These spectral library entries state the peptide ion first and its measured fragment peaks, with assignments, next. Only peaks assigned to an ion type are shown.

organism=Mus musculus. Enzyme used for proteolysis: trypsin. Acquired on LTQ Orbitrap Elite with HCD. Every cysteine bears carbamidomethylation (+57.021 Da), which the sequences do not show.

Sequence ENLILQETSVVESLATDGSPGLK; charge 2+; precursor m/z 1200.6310
m/z 129.102 (I=8) = y1-H2O
m/z 147.112 (I=4) = y1
m/z 155.081 (I=5) = PG internal
m/z 199.180 (I=6) = LI-CO internal
m/z 226.081 (I=12) = b2-H2O
m/z 227.174 (I=7) = LI internal
m/z 228.133 (I=6) = NL internal
m/z 242.149 (I=12) = LQ internal
m/z 244.092 (I=53) = b2
m/z 258.108 (I=7) = QE internal
m/z 268.164 (I=7) = PGL internal
m/z 317.217 (I=4) = y3
m/z 329.181 (I=6) = a3
m/z 339.165 (I=34) = b3-H2O
m/z 341.217 (I=9) = NLI internal
m/z 357.175 (I=100) = b3
m/z 371.191 (I=10) = LQE internal
m/z 414.269 (I=75) = y4
m/z 442.264 (I=10) = a4
m/z 452.249 (I=22) = b4-H2O
m/z 470.259 (I=37) = b4
m/z 472.236 (I=5) = LQET internal
m/z 501.301 (I=8) = y5
m/z 558.323 (I=33) = y6
m/z 565.334 (I=7) = b5-H2O
m/z 566.321 (I=7) = b5-NH3
m/z 583.344 (I=12) = b5
m/z 673.348 (I=16) = y7
m/z 694.378 (I=5) = b6-NH3
m/z 711.405 (I=7) = b6
m/z 774.396 (I=24) = y8
m/z 822.431 (I=5) = b7-H2O
m/z 823.423 (I=5) = b7-NH3
m/z 840.446 (I=7) = b7
m/z 845.432 (I=28) = y9
m/z 941.490 (I=5) = b8
m/z 958.516 (I=10) = y10
m/z 1045.547 (I=24) = y11
m/z 1109.571 (I=5) = b10-H2O
m/z 1156.573 (I=6) = y12-H2O
m/z 1174.590 (I=28) = y12
m/z 1273.658 (I=41) = y13
m/z 1372.722 (I=11) = y14
m/z 1459.757 (I=15) = y15
m/z 1560.804 (I=16) = y16
m/z 1689.848 (I=13) = y17
m/z 1800.889 (I=6) = y18-NH3
m/z 1817.897 (I=7) = y18
m/z 1930.992 (I=9) = y19
Assignment confidence: 0.99

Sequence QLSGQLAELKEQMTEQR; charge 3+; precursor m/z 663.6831
m/z 145.063 (I=17) = SG internal
m/z 175.121 (I=26) = y1
m/z 185.131 (I=12) = LA internal
m/z 186.090 (I=20) = GQ internal
m/z 201.090 (I=16) = AE internal
m/z 214.158 (I=74) = a2
m/z 224.143 (I=24) = b2-H2O
m/z 225.126 (I=19) = b2-NH3
m/z 242.151 (I=24) = b2
m/z 242.188 (I=24) = LK internal
m/z 273.123 (I=60) = SGQ internal
m/z 303.181 (I=57) = y2
m/z 312.159 (I=22) = b3-NH3
m/z 314.175 (I=21) = LAE internal
m/z 368.198 (I=12) = b4-H2O
m/z 369.181 (I=17) = b4-NH3
m/z 386.208 (I=32) = b4
m/z 432.225 (I=14) = y3
m/z 496.258 (I=16) = b5-H2O
m/z 497.243 (I=25) = b5-NH3
m/z 525.262 (I=34) = y8 2+
m/z 533.275 (I=41) = y4
m/z 581.807 (I=27) = y9 2+
m/z 609.343 (I=18) = b6-H2O
m/z 610.331 (I=16) = b6-NH3
m/z 646.328 (I=15) = y10 2+
m/z 657.679 (I=40) = precursor-H2O 3+
m/z 680.380 (I=14) = b7-H2O
m/z 681.847 (I=53) = y11 2+
m/z 738.389 (I=37) = y12 2+
m/z 775.350 (I=10) = y6-NH3
m/z 792.377 (I=49) = y6
m/z 793.905 (I=11) = y13-NH3 2+
m/z 809.426 (I=37) = b8-H2O
m/z 830.932 (I=18) = y14 2+
m/z 865.941 (I=11) = y15-NH3 2+
m/z 874.448 (I=54) = y15 2+
m/z 921.421 (I=100) = y7
m/z 1049.518 (I=44) = y8
m/z 1162.604 (I=22) = y9
m/z 1291.646 (I=18) = y10
m/z 1362.689 (I=15) = y11
Assignment confidence: 0.90

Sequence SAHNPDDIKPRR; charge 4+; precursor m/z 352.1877
m/z 131.082 (I=27) = a2
m/z 159.077 (I=7) = b2
m/z 175.119 (I=41) = y1
m/z 181.109 (I=9) = AH-CO internal
m/z 209.104 (I=32) = AH internal
m/z 213.088 (I=8) = PD internal
m/z 214.640 (I=27) = y3 2+
m/z 223.823 (I=20) = y5 3+
m/z 224.115 (I=6) = HN-CO internal
m/z 245.606 (I=9) = b5-NH3 2+
m/z 252.109 (I=41) = HN internal
m/z 254.161 (I=7) = PR internal
m/z 262.165 (I=7) = y6 3+
m/z 270.175 (I=8) = y4-NH3 2+
m/z 278.125 (I=22) = b3-H2O
m/z 278.688 (I=58) = y4 2+
m/z 296.136 (I=42) = b3
m/z 323.146 (I=9) = AHN internal
m/z 326.717 (I=8) = y5-NH3 2+
m/z 328.114 (I=11) = PDD internal
m/z 332.858 (I=29) = y8 3+
m/z 335.230 (I=95) = y5 2+
m/z 382.183 (I=10) = a4
m/z 383.737 (I=13) = y6-H2O 2+
m/z 384.232 (I=15) = y6-NH3 2+
m/z 392.167 (I=9) = b4-H2O
m/z 392.743 (I=100) = y6 2+
m/z 393.152 (I=17) = b4-NH3
m/z 410.179 (I=48) = b4
m/z 411.247 (I=30) = y3-NH3
m/z 416.558 (I=11) = y10 3+
m/z 428.274 (I=36) = y3
m/z 441.251 (I=13) = y7-H2O 2+
m/z 441.747 (I=15) = y7-NH3 2+
m/z 450.257 (I=68) = y7 2+
m/z 489.780 (I=11) = y8-H2O 2+
m/z 498.783 (I=47) = y8 2+
m/z 547.292 (I=12) = y9-NH3 2+
m/z 555.806 (I=22) = y9 2+
Assignment confidence: 0.99